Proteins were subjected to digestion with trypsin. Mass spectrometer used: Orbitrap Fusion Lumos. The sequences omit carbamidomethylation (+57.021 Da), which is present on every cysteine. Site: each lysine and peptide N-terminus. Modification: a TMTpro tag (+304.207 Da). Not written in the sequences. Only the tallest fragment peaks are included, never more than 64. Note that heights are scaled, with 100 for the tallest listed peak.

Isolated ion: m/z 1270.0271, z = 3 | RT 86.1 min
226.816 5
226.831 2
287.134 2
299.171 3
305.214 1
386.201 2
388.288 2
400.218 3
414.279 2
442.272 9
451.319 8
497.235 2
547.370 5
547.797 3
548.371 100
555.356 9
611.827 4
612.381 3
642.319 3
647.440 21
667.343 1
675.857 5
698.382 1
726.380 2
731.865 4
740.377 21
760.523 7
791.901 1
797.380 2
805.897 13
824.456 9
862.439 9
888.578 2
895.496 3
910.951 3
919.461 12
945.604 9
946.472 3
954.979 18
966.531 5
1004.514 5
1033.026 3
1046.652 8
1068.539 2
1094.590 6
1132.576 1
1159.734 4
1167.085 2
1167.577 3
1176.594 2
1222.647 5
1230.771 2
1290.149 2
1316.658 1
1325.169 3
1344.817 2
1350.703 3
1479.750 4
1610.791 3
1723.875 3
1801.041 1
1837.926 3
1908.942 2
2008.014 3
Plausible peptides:
1. HIGPDAAQQQEMLNAVGAQSLNALTGQIVPK, 0.99
Modifications: only the fixed ones | Formula: C153[13C]14H277N43[15N]4O51S | Calculated mass: 3807.0598 Da | Mass error: -0.1 ppm
Peak annotations: y1 at 451.319, y2 at 548.371, y3 at 647.440, y4 at 760.523, y5 at 888.578, y6 at 945.604, y7 at 1046.652, y8 at 1159.734, y9 at 1230.771, y10 at 1344.817, y15 at 1801.041, b1 at 442.272, b2 at 555.356, b3 at 612.381, b5 at 824.456, b6 at 895.496, b7 at 966.531, b8 at 1094.590, b8 2+ at 547.797, b9 at 1222.647, b9 2+ at 611.827, b10 at 1350.703, b10 2+ at 675.857, b11 at 1479.750, b11 2+ at 740.377, b12 at 1610.791, b12 2+ at 805.897, b13 at 1723.875, b13 2+ at 862.439, b14 at 1837.926, b14 2+ at 919.461, b15 at 1908.942, b15 2+ at 954.979, b16 at 2008.014, b16 2+ at 1004.514, b17 2+ at 1033.026, b18 2+ at 1068.539, b19 2+ at 1132.576, b23 2+ at 1325.169, b10-NH3 2+ at 667.343, b11-NH3 2+ at 731.865, b12-NH3 2+ at 797.380, b14-NH3 2+ at 910.951, b15-NH3 2+ at 946.472, b20-H2O 2+ at 1167.085, b20-NH3 2+ at 1167.577, b23-NH3 2+ at 1316.658, a1 at 414.279, internal-AQS at 287.134, internal-LNA at 299.171, internal-SLNA at 386.201, internal-AQSL at 400.218, intact tag at 305.214